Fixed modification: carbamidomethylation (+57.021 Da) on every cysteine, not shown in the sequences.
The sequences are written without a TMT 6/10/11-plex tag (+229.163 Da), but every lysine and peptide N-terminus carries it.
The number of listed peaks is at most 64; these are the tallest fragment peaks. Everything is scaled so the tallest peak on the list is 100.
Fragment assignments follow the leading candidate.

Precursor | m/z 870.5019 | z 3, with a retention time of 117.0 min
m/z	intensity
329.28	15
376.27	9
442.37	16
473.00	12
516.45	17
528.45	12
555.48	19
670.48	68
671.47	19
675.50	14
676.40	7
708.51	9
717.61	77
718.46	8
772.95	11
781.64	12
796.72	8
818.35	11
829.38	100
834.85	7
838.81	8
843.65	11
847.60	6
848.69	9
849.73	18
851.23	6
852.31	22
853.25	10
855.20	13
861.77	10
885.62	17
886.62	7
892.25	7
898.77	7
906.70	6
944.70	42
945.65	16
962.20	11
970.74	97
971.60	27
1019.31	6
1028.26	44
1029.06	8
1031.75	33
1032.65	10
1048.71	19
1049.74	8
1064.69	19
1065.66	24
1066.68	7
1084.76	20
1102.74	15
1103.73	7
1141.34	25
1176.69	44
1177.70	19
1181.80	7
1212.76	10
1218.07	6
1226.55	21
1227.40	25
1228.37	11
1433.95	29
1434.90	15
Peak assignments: {"y1+": 376.27, "y3+": 847.60, "y4+": 944.70, "y5+": 1031.75, "y5++": 516.45, "y6+": 1102.74, "y9+": 1433.95, "y9++": 717.61, "y10++": 781.64, "y12++": 898.77, "y14++": 970.74, "y15++": 1028.26, "y17++": 1141.34, "b1+": 329.28, "b2+": 442.37, "b3+": 555.48, "b4+": 670.48, "b7+": 885.62, "b8+": 1048.71, "b9+": 1176.69, "y9-H2O++": 708.51, "y15-H2O++": 1019.31, "y4++ or y9-H2O+++": 473.00, "y16++ or y6-H2O+": 1084.76, "b4+ isotope": 671.47, "b7+ isotope": 886.62, "y4+ isotope": 945.65, "y5+ isotope": 1032.65, "b8+ isotope": 1049.74, "y6+ isotope": 1103.73, "b9+ isotope": 1177.70, "y9+ isotope": 1434.90}
Candidate peptides:
  VLIN[+0.9840]GSAYQPSFASPNKK (firm, 99%)
Molecular formula: C111[13C]12H196N25[15N]3O33; Calculated mass: 2608.4833 Da; Precursor error: +0.2 ppm; Explained intensity: 61%; Species: Homo sapiens; Measured neutral mass: 2608.484 Da

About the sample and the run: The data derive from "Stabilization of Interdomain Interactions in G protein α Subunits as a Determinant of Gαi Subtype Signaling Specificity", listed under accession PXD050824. The sample was obtained from Homo sapiens. Enzymatic digestion was performed using trypsin. MS instrument: Orbitrap Fusion | fragmentation: CID. Expect fragment mass errors of up to 0.5 m/z.